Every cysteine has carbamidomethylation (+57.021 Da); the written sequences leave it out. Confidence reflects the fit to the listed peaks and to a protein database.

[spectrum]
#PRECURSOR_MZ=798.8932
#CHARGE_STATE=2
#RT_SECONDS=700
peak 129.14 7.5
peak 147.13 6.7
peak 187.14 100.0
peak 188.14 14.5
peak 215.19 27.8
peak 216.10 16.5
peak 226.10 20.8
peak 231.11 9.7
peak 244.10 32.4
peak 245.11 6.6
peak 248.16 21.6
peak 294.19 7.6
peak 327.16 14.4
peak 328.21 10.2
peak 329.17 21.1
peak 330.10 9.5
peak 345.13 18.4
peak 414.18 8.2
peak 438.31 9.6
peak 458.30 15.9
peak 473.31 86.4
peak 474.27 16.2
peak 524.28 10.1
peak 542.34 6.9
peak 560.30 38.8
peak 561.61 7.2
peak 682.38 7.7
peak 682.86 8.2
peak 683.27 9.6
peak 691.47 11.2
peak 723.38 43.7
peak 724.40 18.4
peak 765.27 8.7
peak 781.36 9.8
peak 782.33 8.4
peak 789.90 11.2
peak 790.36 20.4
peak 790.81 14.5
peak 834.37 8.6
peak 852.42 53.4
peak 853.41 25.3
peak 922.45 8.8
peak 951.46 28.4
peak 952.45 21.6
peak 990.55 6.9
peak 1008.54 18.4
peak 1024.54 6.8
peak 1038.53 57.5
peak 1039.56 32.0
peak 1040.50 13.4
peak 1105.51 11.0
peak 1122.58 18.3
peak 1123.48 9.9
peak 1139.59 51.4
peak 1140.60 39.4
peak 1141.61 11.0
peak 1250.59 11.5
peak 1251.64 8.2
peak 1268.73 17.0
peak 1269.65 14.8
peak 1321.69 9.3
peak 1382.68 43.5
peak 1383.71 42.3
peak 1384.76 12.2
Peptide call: TINETSVEYSPQTK (confidence 98%)
PTMs: none
Molecular formula: C68H109N17O27
Intensity explained: 71%
Observed mass: 1595.772 Da
Annotation: a(2) (187.14); y(4) (473.31); y(9) (1038.53); y(7) (852.42); y(10) (1139.59); y(6) (723.38); y(12) (1382.68); y(12)+i (1383.71); y(10)+i (1140.60); y(5) (560.30); y(9)+i (1039.56); y(8) (951.46); b(2) (215.19); y(7)+i (853.41); y(8)+i (952.45); y(2) (248.16); b(3) (329.17); y(6)+i (724.40); y(10)-NH3 (1122.58); y(11) (1268.73); y(4)+i (474.27); b(4) (458.30); y(11)+i (1269.65); y(11)-H2O (1250.59); precursor-H2O(2+) (789.90); y(10)-NH3+i (1123.48); y(2)-NH3 (231.11); y(7)-H2O (834.37); y(11)-H2O+i (1251.64); y(12)-H2O(2+) (682.86); y(1)-H2O (129.14); y(1) (147.13)

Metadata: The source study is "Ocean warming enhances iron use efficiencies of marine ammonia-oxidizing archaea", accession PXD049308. In terms of species, the sample is from Nitrosopumilus maritimus SCM1. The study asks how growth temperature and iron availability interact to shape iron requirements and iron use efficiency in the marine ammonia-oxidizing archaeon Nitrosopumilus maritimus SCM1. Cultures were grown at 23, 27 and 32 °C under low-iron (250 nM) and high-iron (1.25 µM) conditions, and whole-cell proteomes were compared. Conditions of this sample: strain: SCM1; material: whole cells; medium: trace metal clean medium with 1 mM ammonia. The peptides come from proteins digested with trypsin. The instrument was Orbitrap Fusion. MS2 resolution: low (0.5 m/z tolerance).